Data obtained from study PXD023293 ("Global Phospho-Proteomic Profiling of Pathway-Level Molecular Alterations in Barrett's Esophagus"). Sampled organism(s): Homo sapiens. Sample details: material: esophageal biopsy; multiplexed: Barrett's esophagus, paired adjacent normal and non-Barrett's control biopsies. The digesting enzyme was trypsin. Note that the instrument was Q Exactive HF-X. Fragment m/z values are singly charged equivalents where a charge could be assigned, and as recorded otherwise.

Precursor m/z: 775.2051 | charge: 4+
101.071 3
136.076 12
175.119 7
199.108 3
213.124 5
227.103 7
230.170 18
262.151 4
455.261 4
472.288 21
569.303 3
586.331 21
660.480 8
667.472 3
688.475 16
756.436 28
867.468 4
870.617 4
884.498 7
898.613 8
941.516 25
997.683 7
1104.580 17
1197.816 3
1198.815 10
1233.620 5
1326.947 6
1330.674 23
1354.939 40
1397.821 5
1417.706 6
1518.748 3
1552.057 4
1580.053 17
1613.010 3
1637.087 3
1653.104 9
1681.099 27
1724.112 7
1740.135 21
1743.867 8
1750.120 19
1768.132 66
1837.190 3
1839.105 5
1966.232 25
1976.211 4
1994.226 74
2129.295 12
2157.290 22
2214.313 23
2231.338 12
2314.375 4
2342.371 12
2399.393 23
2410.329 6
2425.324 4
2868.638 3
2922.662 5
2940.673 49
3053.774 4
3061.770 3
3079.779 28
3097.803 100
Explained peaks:
175.119,y1
262.151,y2
472.288,y4
586.331,y5
756.436,y7
884.498,y8
941.516,y9
1104.580,y10
1233.620,y11
1330.674,y12
1417.706,y13
1518.748,y14
1743.867,y16
2410.329,y20
688.475,b2
898.613,b4
997.683,b5
1354.939,b6
1580.053,b8
1681.099,b9
1768.132,b10
1994.226,b12
2157.290,b13
2214.313,b14
2342.371,b15
2399.393,b16
455.261,y4-NH3
569.303,y5-NH3
867.468,y8-NH3
1750.120,b10-H2O
1976.211,b12-H2O
660.480,a2
870.617,a4
1326.947,a6
1552.057,a8
1653.104,a9
1740.135,a10
1966.232,a12
2129.295,a13
2314.375,a15
3097.803,prec
199.108,internal PE-CO
227.103,internal PE
667.472,internal K[+229.1629]PIV
101.071,imm(Q)
136.076,imm(Y)
230.170,whole tag
Top candidate: [+229.1629]-TK[+229.1629]PIVK[+229.1629]PQTSPEYGQGINPISR
Conf.: near certain
Mods: a TMT 6/10/11-plex tag on the N-terminus, a TMT 6/10/11-plex tag on K2 and a TMT 6/10/11-plex tag on K6
Calculated monoisotopic mass: 3096.7904 Da
Matched intensity: 84%
Backbone bonds with an ion: 17 of 21
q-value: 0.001
Neutral mass: 3096.791 Da